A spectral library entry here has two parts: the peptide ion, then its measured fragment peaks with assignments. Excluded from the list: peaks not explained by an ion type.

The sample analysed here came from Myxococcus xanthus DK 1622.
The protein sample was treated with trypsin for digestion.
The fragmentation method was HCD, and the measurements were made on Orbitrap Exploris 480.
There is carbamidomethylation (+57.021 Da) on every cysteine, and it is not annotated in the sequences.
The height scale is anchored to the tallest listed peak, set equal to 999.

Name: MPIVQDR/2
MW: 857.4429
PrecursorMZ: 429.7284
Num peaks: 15
273.119 19 y2-NH3+
290.145 44 y2+
310.212 35 int. PIV
314.192 27 a3+
315.682 18 y5++
342.185 119 b3+
355.695 18 y6-NH3++
364.209 999 y6++
418.204 174 y3+
517.273 810 y4+
553.297 20 int. PIVQD
613.336 29 y5-NH3+
630.357 675 y5+
710.384 17 y6-NH3+
727.410 910 y6+
Match confidence: good, 95%

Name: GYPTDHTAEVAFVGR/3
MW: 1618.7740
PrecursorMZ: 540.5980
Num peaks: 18
314.133 36 int. PTD
331.209 313 y3+
467.236 105 y13+++
478.277 545 y4+
534.785 76 y10-H2O++
543.788 81 y10++
549.314 619 y5+
552.237 99 int. PTDHT
592.294 47 y11-H2O++
642.817 96 y12-H2O++
651.824 129 y12++
691.346 310 y13-H2O++
700.352 999 y13++
777.426 205 y7+
848.461 248 y8+
949.513 206 y9+
972.403 52 b9+
1086.569 65 y10+
Match confidence: firm, 99%